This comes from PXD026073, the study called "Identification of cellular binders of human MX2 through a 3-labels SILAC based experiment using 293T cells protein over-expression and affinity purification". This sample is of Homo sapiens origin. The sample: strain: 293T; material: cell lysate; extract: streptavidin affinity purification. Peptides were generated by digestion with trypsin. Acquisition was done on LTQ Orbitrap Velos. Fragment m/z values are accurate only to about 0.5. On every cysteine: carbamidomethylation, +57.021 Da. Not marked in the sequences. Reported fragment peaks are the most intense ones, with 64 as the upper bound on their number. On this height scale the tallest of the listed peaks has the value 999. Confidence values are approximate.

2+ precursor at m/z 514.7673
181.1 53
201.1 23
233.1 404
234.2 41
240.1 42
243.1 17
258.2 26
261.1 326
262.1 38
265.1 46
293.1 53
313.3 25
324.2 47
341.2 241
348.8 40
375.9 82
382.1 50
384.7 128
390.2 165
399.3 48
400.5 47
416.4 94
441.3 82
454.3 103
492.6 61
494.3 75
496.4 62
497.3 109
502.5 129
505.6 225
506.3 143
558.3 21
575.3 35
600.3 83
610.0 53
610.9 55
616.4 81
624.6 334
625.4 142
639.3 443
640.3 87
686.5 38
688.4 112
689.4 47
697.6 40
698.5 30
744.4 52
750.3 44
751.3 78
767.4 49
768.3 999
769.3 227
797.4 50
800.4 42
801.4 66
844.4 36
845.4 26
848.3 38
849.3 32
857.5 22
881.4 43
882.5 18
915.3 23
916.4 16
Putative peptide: FLEQGICR(+6.02)
Conf.: 0.99
Lower-ranked matches: none
Modifications: a heavy SILAC label on R8; Precursor mass error: -1.5 ppm; Intensity explained: 63%; Bonds covered: 6 of 7; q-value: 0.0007; Species: Homo sapiens; Observed mass: 1027.520 Da
Annotation: 181.1 [y1] | 233.1 [a2] | 243.1 [b2-H2O] | 261.1 [b2] | 324.2 [y2-NH3] | 341.2 [y2] | 384.7 [y6^2] | 390.2 [b3] | 441.3 [y7^2] | 454.3 [y3] | 494.3 [y4-NH3] | 505.6 [p-H2O^2] | 558.3 [b5-NH3] | 575.3 [b5] | 639.3 [y5] | 640.3 [y5 13C] | 688.4 [b6] | 689.4 [b6 13C] | 750.3 [y6-H2O] | 751.3 [y6-NH3] | 768.3 [y6] | 769.3 [y6 13C] | 848.3 [b7] | 881.4 [y7] | 882.5 [y7 13C]